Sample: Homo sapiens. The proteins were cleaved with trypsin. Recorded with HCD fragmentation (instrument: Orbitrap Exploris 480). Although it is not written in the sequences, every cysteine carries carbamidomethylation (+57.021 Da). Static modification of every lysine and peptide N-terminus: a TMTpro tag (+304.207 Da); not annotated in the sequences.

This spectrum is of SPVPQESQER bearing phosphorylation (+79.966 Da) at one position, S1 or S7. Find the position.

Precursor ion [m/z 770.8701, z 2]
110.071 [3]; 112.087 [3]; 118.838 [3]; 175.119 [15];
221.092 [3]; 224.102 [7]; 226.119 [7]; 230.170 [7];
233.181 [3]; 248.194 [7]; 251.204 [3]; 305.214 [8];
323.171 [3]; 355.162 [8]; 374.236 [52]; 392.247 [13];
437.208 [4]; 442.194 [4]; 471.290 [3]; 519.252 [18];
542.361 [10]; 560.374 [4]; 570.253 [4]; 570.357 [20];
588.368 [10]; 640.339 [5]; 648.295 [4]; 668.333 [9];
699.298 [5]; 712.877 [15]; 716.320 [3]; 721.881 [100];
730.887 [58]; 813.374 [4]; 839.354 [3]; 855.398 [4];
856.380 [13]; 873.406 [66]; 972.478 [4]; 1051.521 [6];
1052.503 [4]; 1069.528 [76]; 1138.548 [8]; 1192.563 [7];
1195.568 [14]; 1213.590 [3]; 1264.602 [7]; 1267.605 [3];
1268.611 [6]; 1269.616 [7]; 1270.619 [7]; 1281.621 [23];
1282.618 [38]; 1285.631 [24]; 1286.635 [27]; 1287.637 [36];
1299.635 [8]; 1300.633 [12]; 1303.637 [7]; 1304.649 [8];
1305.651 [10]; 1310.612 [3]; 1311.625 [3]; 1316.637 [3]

So it is S1: S[Phospho]PVPQESQER. The observation of y4 at 519.252, y7 at 873.406 and y9 at 1069.528 is consistent with S1 and inconsistent with S7.

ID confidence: 99%
Peak assignments: 112.09 (imm(R-NH3)), 175.12 (y1), 226.12 (internal PQ), 305.21 (whole tag), 355.16 (internal PQE), 437.21 (y7^2), 442.19 (internal PQES), 471.29 (b2-H3PO4), 519.25 (y4), 570.25 (internal PQESQ), 570.36 (b3-H3PO4), 640.34 (a3), 648.30 (y5), 668.33 (b3), 699.30 (internal PQESQE), 721.88 (precursor-H3PO4^2), 855.40 (y7-H2O), 856.38 (y7-NH3), 873.41 (y7), 972.48 (y8), 1051.52 (y9-H2O), 1052.50 (y9-NH3), 1069.53 (y9)